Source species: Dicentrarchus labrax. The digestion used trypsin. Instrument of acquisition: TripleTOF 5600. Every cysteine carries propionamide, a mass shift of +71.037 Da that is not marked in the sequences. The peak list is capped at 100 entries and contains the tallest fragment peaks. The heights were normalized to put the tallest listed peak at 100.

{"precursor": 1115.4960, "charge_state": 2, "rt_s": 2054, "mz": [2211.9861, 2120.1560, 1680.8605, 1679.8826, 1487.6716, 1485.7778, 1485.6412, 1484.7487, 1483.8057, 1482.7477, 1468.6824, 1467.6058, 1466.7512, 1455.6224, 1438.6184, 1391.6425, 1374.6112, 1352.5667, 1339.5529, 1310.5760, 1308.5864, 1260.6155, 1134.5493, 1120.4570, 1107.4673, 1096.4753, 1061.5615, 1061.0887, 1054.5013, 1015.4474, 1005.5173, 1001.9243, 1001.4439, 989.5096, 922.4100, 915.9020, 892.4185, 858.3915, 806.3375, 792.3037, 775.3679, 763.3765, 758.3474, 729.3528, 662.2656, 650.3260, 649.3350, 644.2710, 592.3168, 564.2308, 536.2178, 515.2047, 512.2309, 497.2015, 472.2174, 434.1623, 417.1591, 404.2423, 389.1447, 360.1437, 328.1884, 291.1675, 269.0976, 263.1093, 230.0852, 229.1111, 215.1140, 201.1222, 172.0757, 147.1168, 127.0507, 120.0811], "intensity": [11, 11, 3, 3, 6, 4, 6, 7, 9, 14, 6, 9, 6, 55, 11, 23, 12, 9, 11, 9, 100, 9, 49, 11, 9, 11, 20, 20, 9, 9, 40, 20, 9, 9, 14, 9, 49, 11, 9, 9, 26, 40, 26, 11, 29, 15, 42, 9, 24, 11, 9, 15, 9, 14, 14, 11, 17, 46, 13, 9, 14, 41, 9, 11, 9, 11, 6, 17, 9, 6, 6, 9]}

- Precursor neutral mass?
  Mass (neutral) 2228.977 Da, computed as (m/z − 1.00728) × 2.

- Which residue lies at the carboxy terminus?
  Lysine [K].

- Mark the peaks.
  291.1675 [y3 +GSK], 404.2423 [y4 +L], 592.3168 [y6 +GM], 649.3350 [y7 +G], 763.3765 [y8 +N], 892.4185 [y9 +E], 1005.5173 [y10 +I], 1134.5493 [y11 +E], 1308.5864 [y12 +C], 1455.6224 [y13 +M(ox)], 858.3915 [y15^2 +FL], 915.9020 [y16^2 +D], 1001.4439 [y18^2 +GN], 515.2047 [b5], 662.2656 [b6 +F], 775.3679 [b7 +L], 922.4100 [b8 +M(ox)], 1467.6058 [b12], 1438.6184 [y13-NH3], 497.2015 [b5-H2O], 644.2710 [b6-H2O], 758.3474 [b7-NH3], 201.1222 [a2], 120.0811 [imm. F]

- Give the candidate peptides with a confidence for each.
  DIGNDFLM(ox)CEIENGGMLGSK
Match probability: 99%

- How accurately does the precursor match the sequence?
  Theoretical m/z = 1115.4949, thus error = +1.0 ppm.

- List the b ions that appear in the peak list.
  b5, b6, b7, b8 and b12.

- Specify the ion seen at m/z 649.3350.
  Ion y7 is the peak at m/z 649.3350: the last 7 residues (GGMLGSK), charge 1+.

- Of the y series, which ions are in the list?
  y3, y4, y6, y7, y8, y9, y10, y11, y12, y13, y15, y16 and y18.